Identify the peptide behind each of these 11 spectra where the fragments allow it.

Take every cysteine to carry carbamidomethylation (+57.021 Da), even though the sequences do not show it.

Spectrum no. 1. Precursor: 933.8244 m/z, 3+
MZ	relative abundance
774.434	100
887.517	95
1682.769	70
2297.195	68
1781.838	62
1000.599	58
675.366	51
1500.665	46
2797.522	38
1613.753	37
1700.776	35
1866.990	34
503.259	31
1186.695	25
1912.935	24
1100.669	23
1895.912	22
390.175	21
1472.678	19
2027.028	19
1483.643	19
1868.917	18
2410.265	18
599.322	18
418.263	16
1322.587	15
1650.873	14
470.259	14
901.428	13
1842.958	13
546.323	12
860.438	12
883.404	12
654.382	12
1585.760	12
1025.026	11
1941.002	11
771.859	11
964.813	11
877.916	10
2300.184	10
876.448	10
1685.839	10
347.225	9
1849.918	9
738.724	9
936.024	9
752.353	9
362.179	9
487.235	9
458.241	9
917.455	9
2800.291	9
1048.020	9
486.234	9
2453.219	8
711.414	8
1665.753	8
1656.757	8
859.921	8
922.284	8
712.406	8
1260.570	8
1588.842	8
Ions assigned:
  347.225 y3
  362.179 a4
  390.175 b4
  418.263 y4
  470.259 int. LVEQ
  486.234 b5-NH3
  503.259 b5
  546.323 y5
  675.366 y6
  774.434 y7
  887.517 y8
  1000.599 y9
  1186.695 y11
  1483.643 b14-NH3
  1500.665 b14
  1585.760 a15
  1613.753 b15
  1682.769 b16-H2O
  1700.776 b16
  1781.838 b17-H2O
  1895.912 b18-NH3
  1912.935 b18
  1941.002 y18
  2297.195 y21
  2410.265 y22
  2453.219 b23
Plausible peptides:
1. AGNFIGWLHM(ox)DGANLSVLLVEQALSK - 0.99
Chemical formula: C126H199N33O37S
Precursor mass error: +3.2 ppm
Residues whose order the peaks leave open: A1-F4, G6-L8, H9-N14, L24-K26

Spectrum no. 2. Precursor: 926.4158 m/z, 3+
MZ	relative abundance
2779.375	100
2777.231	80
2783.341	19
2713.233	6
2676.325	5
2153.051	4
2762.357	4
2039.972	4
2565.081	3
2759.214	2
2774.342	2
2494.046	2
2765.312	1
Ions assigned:
  2494.046 y20
  2565.081 y21
  2777.231 prec
Plausible peptides:
1. VIAFWM(ox)EHSHDQEHGGFFTCLGR - 0.60
2. none of these - 0.40

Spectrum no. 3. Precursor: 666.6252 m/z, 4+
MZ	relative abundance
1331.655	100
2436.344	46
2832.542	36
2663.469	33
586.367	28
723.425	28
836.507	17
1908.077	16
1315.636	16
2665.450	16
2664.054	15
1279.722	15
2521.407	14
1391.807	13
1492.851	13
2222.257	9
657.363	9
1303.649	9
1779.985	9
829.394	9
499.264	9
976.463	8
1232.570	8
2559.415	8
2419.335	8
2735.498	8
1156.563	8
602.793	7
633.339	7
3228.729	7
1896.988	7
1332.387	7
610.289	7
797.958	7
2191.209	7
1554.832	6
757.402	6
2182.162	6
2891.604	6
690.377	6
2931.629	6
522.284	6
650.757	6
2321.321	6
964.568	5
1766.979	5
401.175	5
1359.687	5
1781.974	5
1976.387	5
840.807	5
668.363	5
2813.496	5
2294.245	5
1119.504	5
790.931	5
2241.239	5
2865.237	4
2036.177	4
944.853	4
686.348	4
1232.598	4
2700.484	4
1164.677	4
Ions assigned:
  586.367 y5
  723.425 y6
  836.507 y7
  964.568 y8
  1164.677 y10
  1391.807 y12
  1492.851 y13
  1779.985 y15
  1908.077 y16
  2036.177 y17
  2222.257 y18
  2321.321 y19
  2419.335 y20-NH3
  2436.344 y20
  2663.469 prec
Plausible peptides:
1. NIDVWKKWTTLNSLQLHGLQLR - 0.99
Chemical formula: C122H195N35O32
Precursor mass error: +0.4 ppm
Residues whose order the peaks leave open: N1-I2, W8-T9, L11-N12, S13-L14, G18-R22

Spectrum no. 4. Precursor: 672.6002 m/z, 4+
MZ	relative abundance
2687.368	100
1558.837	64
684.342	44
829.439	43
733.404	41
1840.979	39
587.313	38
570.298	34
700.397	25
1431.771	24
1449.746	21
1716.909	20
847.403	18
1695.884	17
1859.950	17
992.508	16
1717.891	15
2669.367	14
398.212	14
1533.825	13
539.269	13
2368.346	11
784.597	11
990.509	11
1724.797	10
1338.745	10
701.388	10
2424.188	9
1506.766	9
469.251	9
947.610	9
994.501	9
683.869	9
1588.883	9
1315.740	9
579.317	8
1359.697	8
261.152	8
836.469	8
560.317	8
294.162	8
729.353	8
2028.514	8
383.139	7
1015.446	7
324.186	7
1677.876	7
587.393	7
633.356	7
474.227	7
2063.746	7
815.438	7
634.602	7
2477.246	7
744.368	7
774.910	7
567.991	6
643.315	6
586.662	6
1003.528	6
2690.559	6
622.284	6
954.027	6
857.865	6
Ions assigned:
  261.152 y2
  294.162 b5^2
  398.212 y3
  469.251 y4
  474.227 b4
  570.298 y5
  587.313 b5
  683.869 b11^2
  684.342 y6
  700.397 b6
  733.404 b12^2
  774.910 y13^2
  829.439 b7
  847.403 y7
  992.508 b8
  994.501 y16^2
  1449.746 y12
  1677.876 y14-H2O
  1695.884 y14
  1840.979 b15
  2687.368 prec
Plausible peptides:
1. SRTELLEYFVKVIFDYNTAHNK - 0.99
Chemical formula: C124H187N31O36
Precursor mass error: -1.4 ppm
Residues whose order the peaks leave open: S1-E4, I13-D15, N21-K22

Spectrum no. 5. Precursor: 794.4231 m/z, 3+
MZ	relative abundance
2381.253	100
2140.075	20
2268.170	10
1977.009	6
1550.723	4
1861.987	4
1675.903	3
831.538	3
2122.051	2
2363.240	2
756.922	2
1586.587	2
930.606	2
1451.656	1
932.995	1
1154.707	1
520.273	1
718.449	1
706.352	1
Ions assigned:
  520.273 b4
  706.352 b5
  718.449 y6
  756.922 y13^2
  831.538 y7
  930.606 y8
  1154.707 y10
  1451.656 b11
  1550.723 b12
  1675.903 y14
  1861.987 y15
  1977.009 y16
  2122.051 b17
  2140.075 y17
  2268.170 y18
  2381.253 prec
Plausible peptides:
1. IKYDWYQTESHVIITLMIK - 0.99
Chemical formula: C112H173N25O30S
Precursor mass error: -1.1 ppm
Residues whose order the peaks leave open: Q7-E9, S10-H11, I14-M17, I18-K19

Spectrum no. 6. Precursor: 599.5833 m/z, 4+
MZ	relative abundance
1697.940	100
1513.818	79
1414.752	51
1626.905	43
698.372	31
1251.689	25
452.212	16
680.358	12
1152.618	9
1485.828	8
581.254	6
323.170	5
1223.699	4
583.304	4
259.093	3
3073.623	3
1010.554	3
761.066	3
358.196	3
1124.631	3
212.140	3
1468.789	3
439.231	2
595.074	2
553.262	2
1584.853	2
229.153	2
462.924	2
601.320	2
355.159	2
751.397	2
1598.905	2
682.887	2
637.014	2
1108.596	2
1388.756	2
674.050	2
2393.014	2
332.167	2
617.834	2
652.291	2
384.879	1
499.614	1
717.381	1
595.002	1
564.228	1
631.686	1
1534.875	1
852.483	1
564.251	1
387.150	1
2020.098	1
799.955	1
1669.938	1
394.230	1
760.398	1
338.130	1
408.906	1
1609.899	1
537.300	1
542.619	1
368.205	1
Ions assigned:
  439.231 b5-H2O
  595.074 prec-H2O^4
  631.686 b17^3
  698.372 b7
  1152.618 y9-NH3
  1468.789 b14-H2O
  1513.818 y12
  1584.853 y13
  1697.940 y14
Plausible peptides:
1. GGTLQIQLAKESFLHRLAQER - 0.60
2. none of these - 0.40

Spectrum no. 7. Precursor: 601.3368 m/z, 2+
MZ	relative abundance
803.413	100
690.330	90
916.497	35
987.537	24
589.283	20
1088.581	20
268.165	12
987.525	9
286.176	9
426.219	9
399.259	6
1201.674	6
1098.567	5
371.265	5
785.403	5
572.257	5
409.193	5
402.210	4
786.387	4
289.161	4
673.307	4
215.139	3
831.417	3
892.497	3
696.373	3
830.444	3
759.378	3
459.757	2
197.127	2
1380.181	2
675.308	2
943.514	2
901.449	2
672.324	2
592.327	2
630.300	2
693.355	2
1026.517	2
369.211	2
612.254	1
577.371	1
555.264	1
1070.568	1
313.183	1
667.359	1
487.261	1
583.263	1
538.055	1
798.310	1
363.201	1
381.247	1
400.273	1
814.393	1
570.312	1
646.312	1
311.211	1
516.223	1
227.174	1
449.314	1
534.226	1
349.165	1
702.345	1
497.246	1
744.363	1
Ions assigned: no assignments
Plausible peptides: no reliable match

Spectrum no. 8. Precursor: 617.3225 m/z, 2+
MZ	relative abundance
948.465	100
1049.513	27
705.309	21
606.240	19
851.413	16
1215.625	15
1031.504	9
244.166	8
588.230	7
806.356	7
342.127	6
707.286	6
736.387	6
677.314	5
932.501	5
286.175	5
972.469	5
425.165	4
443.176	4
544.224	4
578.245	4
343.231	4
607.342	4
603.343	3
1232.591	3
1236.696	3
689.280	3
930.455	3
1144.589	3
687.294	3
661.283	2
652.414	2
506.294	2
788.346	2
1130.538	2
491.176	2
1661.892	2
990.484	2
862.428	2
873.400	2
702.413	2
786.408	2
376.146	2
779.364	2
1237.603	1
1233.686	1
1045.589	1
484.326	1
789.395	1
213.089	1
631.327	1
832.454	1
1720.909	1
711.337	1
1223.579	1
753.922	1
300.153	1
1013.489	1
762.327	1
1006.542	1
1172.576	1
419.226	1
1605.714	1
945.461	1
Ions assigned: no assignments
Plausible peptides: no confident match

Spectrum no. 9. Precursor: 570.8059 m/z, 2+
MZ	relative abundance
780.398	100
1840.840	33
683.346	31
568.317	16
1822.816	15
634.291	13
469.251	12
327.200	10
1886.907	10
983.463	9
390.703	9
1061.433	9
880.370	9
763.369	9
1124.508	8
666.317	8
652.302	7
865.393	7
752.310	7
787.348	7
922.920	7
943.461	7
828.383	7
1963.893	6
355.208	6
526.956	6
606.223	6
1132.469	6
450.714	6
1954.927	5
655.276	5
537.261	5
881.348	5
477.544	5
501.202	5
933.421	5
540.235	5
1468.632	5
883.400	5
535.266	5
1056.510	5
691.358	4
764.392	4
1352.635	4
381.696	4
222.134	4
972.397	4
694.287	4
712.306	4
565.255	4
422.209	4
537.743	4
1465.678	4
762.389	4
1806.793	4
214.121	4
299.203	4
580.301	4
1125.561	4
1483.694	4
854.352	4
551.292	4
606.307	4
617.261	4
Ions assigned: no assignments
Plausible peptides: unidentified

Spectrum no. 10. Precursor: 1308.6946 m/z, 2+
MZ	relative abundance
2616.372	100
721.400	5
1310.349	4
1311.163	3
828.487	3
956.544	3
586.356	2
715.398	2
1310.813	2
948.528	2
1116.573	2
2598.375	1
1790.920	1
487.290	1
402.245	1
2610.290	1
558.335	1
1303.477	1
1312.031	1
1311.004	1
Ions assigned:
  487.290 b4
  586.356 b5
  828.487 b7
  2616.372 prec
Plausible peptides:
1. EKTKVIESTQDLGNDLAGVMALQR - 0.45
2. none of these - 0.55

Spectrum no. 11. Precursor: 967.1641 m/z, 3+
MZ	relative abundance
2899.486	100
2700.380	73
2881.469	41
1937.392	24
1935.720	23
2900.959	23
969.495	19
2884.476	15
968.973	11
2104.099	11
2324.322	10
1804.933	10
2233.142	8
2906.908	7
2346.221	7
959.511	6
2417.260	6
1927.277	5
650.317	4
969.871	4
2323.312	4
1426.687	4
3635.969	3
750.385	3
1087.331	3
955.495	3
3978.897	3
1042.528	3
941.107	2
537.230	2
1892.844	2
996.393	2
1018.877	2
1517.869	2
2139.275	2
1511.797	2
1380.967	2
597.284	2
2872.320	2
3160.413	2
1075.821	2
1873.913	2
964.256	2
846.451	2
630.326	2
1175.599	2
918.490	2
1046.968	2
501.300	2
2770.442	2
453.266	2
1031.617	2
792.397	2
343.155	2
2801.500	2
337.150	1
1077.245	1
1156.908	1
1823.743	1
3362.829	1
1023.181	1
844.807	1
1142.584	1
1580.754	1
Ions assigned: no assignments
Plausible peptides: unassigned

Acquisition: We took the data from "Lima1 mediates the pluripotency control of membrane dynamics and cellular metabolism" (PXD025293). Species of origin: Mus musculus. The peptides result from digestion with trypsin. Run on timsTOF Pro. Where isotope peaks gave a fragment's charge, it was converted to its singly charged m/z.